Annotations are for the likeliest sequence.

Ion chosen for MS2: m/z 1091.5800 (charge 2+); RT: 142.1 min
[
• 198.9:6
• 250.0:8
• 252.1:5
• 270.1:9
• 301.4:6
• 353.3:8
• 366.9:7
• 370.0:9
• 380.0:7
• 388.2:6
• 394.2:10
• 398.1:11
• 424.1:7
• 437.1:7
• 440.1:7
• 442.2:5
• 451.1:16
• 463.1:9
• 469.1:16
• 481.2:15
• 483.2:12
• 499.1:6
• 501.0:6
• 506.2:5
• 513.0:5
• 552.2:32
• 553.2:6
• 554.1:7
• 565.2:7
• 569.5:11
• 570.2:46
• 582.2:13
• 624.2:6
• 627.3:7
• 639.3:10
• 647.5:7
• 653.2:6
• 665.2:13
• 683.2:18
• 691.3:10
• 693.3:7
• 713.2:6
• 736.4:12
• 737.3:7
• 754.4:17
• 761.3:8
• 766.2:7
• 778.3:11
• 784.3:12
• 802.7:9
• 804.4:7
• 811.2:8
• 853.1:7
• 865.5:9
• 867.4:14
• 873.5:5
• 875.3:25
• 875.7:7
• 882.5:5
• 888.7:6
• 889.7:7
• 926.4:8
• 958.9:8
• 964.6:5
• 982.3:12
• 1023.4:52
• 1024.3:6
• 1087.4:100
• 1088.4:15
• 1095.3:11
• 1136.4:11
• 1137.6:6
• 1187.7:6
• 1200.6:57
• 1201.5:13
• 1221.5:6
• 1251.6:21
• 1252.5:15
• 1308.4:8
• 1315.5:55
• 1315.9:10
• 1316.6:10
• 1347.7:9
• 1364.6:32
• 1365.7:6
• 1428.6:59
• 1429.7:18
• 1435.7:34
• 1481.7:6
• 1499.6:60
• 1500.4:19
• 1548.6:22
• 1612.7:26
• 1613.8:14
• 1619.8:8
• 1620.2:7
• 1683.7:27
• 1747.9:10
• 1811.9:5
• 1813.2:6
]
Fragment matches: 506.2 = y4; 691.3 = y6 +AN; 804.4 = y7 +I; 875.3 = y8 +A; 1087.4 = y10 +PD; 1200.6 = y11 +L; 1315.5 = y12 +D; 1428.6 = y13 +L; 1499.6 = y14 +A; 1612.7 = y15 +I; 1683.7 = y16 +A; 1811.9 = y17 +Q; 198.9 = b2 +TP; 499.1 = b5 +ATQ; 570.2 = b6 +A; 683.2 = b7 +I; 754.4 = b8 +A; 867.4 = b9 +L; 982.3 = b10 +D; 1095.3 = b11 +L; 1747.9 = b18; 1481.7 = y14-18; 252.1 = b3-18; 481.2 = b5-18; 552.2 = b6-18; 665.2 = b7-18; 736.4 = b8-18; 270.1 = b3 or y2-18; 1088.4 = y10 M+1; 1201.5 = y11 M+1; 1429.7 = y13 M+1; 1500.4 = y14 M+1; 1613.8 = y15 M+1
Potential peptides:
  TPATQAIALDLPDAIANAM(+15.99)LR (99%)
Modifications: oxidation on M19
Elemental formula: C94H160N26O31S
Monoisotopic mass: 2181.1464 Da
Error: -0.4 ppm
Intensity explained: 53%
Cleavages seen: 14 of 20
Protein: N-acetyltransferase (H16_B1681, Q0K0K8)
Position in protein: 84-104
Protein's organism: Cupriavidus necator

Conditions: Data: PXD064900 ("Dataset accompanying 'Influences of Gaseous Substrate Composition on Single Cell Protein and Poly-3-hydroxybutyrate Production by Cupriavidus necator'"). Taxonomy: Cupriavidus necator H16. Conditions of this sample: strain: H16 (ATCC 17699); material: cell pellet; medium: defined minimal medium DSM 55 modified. The proteins were cleaved with trypsin. The experiment used Orbitrap Fusion Lumos as its mass spectrometer. Fragment tolerance: 0.5 m/z.